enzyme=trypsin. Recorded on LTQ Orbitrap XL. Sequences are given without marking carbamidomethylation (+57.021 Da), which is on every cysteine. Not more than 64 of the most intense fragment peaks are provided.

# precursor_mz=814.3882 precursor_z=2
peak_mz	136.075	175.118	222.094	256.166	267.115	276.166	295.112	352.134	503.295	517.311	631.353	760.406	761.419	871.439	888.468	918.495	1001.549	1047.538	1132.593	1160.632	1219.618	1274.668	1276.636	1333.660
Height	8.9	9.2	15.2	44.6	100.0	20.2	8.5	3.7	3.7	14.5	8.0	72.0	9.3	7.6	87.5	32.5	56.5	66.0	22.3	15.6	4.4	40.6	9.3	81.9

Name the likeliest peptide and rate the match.
MYGGSMIQGWQITR (0.99)

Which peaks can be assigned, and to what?
267.115 -> a2, 888.468 -> y7, 1333.660 -> y12, 760.406 -> y6, 1001.549 -> y8, 1132.593 -> y9, 276.166 -> y2, 517.311 -> y4, 1276.636 -> y11, 175.118 -> y1, 136.075 -> imm Y, 295.112 -> b2, 871.439 -> y7-NH3, 1219.618 -> y10, 352.134 -> b3

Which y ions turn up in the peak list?
y1, y2, y4, y6, y7, y8, y9, y10, y11 and y12.

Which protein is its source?
Uncharacterized protein (PP_5641, A0A140FWJ4), residues 55 to 68.

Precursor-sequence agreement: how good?
Computed m/z 814.3896, giving -1.7 ppm error.